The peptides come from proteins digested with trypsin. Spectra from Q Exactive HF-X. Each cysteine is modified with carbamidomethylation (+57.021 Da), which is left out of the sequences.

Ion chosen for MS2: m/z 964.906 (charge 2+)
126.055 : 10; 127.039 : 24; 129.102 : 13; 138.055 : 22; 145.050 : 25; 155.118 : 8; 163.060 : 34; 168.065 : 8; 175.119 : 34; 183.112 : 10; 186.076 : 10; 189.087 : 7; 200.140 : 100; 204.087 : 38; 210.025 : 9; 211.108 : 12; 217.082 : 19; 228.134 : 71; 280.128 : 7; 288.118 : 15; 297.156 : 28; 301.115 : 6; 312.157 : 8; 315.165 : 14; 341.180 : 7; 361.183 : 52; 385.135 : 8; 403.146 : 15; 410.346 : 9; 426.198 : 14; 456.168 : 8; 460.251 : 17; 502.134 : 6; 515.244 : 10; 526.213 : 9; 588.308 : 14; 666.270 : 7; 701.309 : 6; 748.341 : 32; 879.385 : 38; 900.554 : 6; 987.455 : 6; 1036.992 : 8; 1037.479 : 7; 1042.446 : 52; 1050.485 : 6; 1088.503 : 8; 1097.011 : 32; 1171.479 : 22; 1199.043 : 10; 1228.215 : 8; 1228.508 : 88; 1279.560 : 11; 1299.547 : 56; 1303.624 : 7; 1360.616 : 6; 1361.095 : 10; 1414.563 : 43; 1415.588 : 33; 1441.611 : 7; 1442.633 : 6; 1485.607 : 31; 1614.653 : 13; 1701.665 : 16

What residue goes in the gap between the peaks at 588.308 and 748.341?
The spacing of 160.033 matches cysteine (C) with carbamidomethylation, whose residue mass is 160.031.

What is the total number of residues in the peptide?
Residues: 17.

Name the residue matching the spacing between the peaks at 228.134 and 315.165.
The step is 87.031; serine (S) has residue mass 87.032 and matches it.

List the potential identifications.
NLSEADAGEYMCQVGER
Estimated confidence: confident

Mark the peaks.
y(1) (175.119); internal-SE-CO (189.087); a(2) (200.140); b(2)-NH3 (211.108); internal-SE (217.082); b(2) (228.134); internal-SEA (288.118); b(3)-H2O (297.156); b(3) (315.165); y(3) (361.183); internal-SEAD (403.146); b(4)-H2O (426.198); y(4) (460.251); b(5) (515.244); y(5) (588.308); b(7) (701.309); y(6) (748.341); y(7) (879.385); y(8) (1042.446); y(9) (1171.479); y(10) (1228.508); y(11) (1299.547); y(12) (1414.563); y(13) (1485.607); y(14) (1614.653); y(15) (1701.665)

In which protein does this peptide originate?
non-specific serine/threonine protein kinase (DPMN_000993, A0A9D4MKL8, Dreissena polymorpha), residues 681 to 697; number of other genes with the same peptide: 1.